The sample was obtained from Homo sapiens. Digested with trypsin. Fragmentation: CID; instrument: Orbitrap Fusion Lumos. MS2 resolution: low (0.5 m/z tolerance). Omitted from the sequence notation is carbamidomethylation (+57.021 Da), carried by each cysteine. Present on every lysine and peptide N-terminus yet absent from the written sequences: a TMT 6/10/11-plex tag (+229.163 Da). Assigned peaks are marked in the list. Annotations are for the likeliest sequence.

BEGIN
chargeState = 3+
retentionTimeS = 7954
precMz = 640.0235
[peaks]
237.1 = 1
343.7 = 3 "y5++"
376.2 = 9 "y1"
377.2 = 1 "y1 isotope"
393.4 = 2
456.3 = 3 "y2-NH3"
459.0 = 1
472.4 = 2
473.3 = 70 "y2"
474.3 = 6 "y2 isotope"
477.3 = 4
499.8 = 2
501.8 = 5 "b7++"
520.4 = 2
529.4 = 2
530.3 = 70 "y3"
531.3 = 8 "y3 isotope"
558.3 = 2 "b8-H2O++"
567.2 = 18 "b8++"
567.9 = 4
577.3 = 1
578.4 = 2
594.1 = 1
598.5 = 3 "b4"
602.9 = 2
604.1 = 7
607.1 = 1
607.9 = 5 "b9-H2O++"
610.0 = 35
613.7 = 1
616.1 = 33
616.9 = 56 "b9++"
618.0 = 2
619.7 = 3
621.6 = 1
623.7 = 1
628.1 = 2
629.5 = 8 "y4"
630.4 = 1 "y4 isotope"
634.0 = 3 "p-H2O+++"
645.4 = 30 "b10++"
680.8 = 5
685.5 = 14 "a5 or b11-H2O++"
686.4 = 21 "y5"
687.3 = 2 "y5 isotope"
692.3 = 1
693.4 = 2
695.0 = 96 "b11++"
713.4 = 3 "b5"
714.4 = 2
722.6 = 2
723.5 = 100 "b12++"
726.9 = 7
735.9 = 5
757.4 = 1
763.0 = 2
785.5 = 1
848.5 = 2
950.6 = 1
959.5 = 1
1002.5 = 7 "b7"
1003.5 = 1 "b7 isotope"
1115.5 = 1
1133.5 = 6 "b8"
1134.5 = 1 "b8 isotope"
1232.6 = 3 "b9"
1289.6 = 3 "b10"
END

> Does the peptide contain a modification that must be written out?
No modifications to list.

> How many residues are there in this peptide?
Residues: 14.

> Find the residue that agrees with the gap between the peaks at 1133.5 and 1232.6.
The gap comes to 99.1. The residue that fits is valine (V), residue mass 99.1.

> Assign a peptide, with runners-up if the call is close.
ALALDCEMVGVGPK
Posterior probability: 99%
Competing matches: none

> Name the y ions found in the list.
y1, y2, y3, y4 and y5.